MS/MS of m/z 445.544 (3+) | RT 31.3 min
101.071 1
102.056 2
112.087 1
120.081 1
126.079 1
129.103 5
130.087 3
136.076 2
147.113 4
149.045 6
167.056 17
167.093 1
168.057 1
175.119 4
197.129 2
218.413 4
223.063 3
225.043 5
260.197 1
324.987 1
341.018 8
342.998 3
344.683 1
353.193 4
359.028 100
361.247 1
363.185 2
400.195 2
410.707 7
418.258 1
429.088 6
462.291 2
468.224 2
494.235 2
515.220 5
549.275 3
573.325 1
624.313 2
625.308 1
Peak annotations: y6++ at 410.707 | b5 at 515.220 | y5++ at 353.193 | y1 at 175.119 | y4 at 549.275 | b4 at 400.195 | y7++ at 468.224 | R-NH3 immonium at 112.087 | y5-NH3++ at 344.683
First choice: RGADDDRPSW(kyn)R
Confidence in the match: 40%
Close rivals: none of these - 60%
Measured neutral mass: 1333.610 Da

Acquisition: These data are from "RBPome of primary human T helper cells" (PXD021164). Source species: Homo sapiens. Sample details: material: CD4+ T helper cells (TH0 culture); treatment: UV crosslinking; extract: oligo-dT RNA interactome capture eluate, RNase treated. Protease: trypsin. Which instrument and fragmentation? Q Exactive HF and HCD.